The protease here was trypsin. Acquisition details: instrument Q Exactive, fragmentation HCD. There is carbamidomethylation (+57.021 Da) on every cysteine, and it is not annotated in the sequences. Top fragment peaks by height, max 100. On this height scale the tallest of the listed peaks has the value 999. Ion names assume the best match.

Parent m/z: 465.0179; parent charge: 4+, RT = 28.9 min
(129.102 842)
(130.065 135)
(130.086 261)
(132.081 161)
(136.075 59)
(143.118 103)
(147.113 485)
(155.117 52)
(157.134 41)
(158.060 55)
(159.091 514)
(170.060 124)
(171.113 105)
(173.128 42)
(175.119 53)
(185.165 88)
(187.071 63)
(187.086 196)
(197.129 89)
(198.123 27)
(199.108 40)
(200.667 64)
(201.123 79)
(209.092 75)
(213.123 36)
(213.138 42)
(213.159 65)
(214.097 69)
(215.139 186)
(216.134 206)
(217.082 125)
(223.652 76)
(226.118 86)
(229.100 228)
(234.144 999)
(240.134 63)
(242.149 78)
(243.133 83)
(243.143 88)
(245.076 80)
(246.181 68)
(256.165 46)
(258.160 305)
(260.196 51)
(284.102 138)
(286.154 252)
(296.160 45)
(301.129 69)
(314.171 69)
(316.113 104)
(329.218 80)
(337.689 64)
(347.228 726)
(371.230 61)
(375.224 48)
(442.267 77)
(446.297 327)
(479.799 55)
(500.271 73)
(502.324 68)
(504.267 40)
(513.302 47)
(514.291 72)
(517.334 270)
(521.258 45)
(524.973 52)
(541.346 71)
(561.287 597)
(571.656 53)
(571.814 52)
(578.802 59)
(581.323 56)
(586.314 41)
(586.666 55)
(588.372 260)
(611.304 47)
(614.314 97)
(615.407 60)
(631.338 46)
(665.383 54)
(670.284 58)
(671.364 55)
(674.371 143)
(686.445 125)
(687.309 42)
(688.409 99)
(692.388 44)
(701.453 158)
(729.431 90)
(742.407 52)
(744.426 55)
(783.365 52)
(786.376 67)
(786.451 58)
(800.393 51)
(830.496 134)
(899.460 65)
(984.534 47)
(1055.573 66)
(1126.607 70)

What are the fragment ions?
* 147.113 = y1
* 234.144 = y2
* 347.228 = y3
* 446.297 = y4
* 223.652 = y4++
* 517.334 = y5
* 588.372 = y6
* 701.453 = y7
* 830.496 = y8
* 479.799 = y9++
* 665.383 = y12++
* 729.431 = y13++
* 786.451 = y14++
* 586.666 = y15+++
* 286.154 = b2
* 786.376 = b6
* 899.460 = b7
* 578.802 = b9++
* 129.102 = y1-H2O
* 130.086 = y1-NH3
* 216.134 = y2-H2O
* 329.218 = y3-H2O
* 215.139 = y4-NH3++
* 258.160 = a2
* 143.118 = internal AV-CO
* 171.113 = internal AV
* 173.128 = internal LS-CO
* 185.165 = internal VL-CO
* 201.123 = internal LS
* 213.159 = internal VL
* 242.149 = internal AAV
* 243.133 = internal EL
* 243.143 = internal NK
* 256.165 = internal LAA
* 296.160 = internal ELA-H2O
* 301.129 = internal WN
* 314.171 = internal ELA
* 371.230 = internal ELK
* 442.267 = internal KELA
* 500.271 = internal KEEL
* 159.091 = imm W

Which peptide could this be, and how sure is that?
* VWNKEELKELAAVLSK (near certain)

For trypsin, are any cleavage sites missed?
2; cleavage was missed after K4 and K8.